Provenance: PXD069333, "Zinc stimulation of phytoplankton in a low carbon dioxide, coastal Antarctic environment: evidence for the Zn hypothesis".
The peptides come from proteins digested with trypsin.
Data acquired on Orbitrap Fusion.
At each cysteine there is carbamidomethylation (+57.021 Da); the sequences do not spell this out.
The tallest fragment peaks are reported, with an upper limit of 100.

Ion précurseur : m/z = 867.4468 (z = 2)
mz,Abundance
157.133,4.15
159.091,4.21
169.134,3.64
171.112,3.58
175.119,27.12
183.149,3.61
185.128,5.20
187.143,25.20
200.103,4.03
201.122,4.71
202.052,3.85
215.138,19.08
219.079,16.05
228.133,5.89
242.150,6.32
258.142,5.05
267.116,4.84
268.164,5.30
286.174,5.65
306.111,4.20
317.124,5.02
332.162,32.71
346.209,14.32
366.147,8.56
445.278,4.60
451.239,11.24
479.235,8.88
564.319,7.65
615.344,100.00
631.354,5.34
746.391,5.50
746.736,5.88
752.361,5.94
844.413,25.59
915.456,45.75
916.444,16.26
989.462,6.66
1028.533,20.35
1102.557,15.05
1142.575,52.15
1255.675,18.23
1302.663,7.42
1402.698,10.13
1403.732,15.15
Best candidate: LAM(ox)FLNLANDPTIER
Chance of being right: 99%
Formula: C76H124N20O24S; Calculated monoisotopic mass: 1732.8818 Da; Backbone bonds with an ion: 9 of 14
Interpreted peaks: {"615.344": "y5", "1142.575": "y10", "915.456": "y8", "332.162": "b3", "175.119": "y1", "844.413": "y7", "187.143": "int. TI-CO", "1028.533": "y9", "215.138": "int. TI", "1255.675": "y11", "219.079": "int. AM(ox)", "451.239": "a4", "479.235": "b4", "366.147": "int. AM(ox)F", "228.133": "int. LN", "268.164": "b3-CH4SO", "185.128": "b2", "157.133": "a2"}